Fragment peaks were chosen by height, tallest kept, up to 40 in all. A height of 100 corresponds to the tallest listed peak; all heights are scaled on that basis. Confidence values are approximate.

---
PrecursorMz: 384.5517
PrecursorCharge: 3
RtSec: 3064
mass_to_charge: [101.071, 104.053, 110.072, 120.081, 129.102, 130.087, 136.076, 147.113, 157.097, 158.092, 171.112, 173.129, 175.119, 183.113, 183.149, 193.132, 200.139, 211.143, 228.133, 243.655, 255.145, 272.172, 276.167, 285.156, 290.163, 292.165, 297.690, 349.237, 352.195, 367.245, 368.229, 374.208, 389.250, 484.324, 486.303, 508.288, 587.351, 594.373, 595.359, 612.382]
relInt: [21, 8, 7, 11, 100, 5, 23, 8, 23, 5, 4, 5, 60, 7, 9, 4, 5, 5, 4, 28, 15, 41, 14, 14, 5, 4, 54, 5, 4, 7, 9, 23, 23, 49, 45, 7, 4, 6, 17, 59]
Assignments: y1 +R = 175.119; y2 +T = 276.167; y3 +L = 389.250; y4 +P = 486.303; y4++ = 243.655; b2 +YK = 292.165; b5++ +VST = 290.163; y1-NH3 = 158.092; b3-NH3 = 374.208; imm(Y) = 136.076
Sequences that fit:
- YKVSTSPLTR, secure, 98%
Modifications: none
Molecular formula: C51H86N14O16
Theoretical neutral mass: 1150.6346 Da
Error: -1.2 ppm
Explained intensity: 31%
Bonds covered: 6 of 9
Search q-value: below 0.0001
Protein match: Thioredoxin-related transmembrane protein 2 (Tmx2, Q9D710)
Position in protein: 206-215
Species: Mus musculus
Precursor neutral mass: 1150.633 Da

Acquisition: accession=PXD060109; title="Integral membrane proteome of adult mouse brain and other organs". This one is from Mus musculus. Conditions of this sample: genotype: wild type; material: forebrain; extract: integral membrane fraction (carbonate-extracted); time: adult. Enzyme: trypsin.